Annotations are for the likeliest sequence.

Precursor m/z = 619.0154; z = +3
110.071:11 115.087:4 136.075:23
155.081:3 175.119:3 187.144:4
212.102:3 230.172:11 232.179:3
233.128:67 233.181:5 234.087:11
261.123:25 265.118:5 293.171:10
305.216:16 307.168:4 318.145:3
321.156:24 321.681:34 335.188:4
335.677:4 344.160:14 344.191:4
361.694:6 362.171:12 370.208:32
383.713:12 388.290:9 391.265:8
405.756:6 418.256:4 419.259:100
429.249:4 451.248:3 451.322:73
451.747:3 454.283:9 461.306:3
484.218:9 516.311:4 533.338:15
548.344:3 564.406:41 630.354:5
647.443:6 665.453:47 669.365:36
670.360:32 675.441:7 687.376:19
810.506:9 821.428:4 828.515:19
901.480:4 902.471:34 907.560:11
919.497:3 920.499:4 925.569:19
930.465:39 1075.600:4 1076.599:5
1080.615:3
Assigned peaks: none
Best hit: no peptide assigned
Observed mass: 1854.024 Da

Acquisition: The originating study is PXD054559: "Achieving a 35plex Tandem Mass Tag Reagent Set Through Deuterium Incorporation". Derived from Homo sapiens. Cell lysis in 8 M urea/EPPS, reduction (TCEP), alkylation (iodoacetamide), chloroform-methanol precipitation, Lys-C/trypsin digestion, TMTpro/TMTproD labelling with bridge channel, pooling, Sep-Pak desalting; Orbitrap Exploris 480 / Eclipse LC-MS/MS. Sample conditions: material: cells. Cleavage enzyme: trypsin. The spectra were recorded with HCD fragmentation.